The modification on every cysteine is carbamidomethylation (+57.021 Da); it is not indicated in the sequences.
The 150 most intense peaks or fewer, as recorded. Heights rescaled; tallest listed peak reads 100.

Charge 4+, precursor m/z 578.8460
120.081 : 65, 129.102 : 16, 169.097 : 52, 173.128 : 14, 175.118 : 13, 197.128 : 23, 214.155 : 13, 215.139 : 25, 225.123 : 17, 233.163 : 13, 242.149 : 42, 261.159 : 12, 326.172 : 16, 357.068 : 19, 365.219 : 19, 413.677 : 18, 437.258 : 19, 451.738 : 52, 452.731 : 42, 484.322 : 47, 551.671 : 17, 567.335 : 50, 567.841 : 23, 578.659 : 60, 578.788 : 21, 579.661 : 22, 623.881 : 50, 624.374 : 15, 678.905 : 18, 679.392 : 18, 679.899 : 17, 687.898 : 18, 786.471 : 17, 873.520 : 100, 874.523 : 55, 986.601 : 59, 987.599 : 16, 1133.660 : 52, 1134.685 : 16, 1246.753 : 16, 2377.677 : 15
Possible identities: {"ELTPAITVLQLFLSSSKPVLR": "90%"}
PTMs: none | Formula: C107H182N26O30 | Mass error: +1.5 ppm | Intensity explained: 71% | Bonds covered: 8 of 20 | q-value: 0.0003 | Order not fixed by the main ion series: E1-L9, S15-K17, P18-L20
Fragment ions: 873.520 -> y8, 120.081 -> immonium F, 986.601 -> y9, 874.523 -> y8 isotope, 169.097 -> internal PA, 1133.660 -> y10, 567.335 -> y10²⁺, 623.881 -> y11²⁺, 484.322 -> y4, 242.149 -> internal LQ, 215.139 -> a2, 567.841 -> y10²⁺ isotope, 197.128 -> internal PV, 437.258 -> y8²⁺, 679.392 -> y12-NH3²⁺, 687.898 -> y12²⁺, 678.905 -> y12-H2O²⁺, 679.899 -> y12-NH3²⁺ isotope, 225.123 -> b2-H2O, 786.471 -> y7, 1246.753 -> y11, 326.172 -> b3-H2O, 987.599 -> y9 isotope, 233.163 -> internal LF-CO, 175.118 -> y1, 214.155 -> internal LQ-CO, 261.159 -> internal LF

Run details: The sample was digested using trypsin. Spectra from Q Exactive.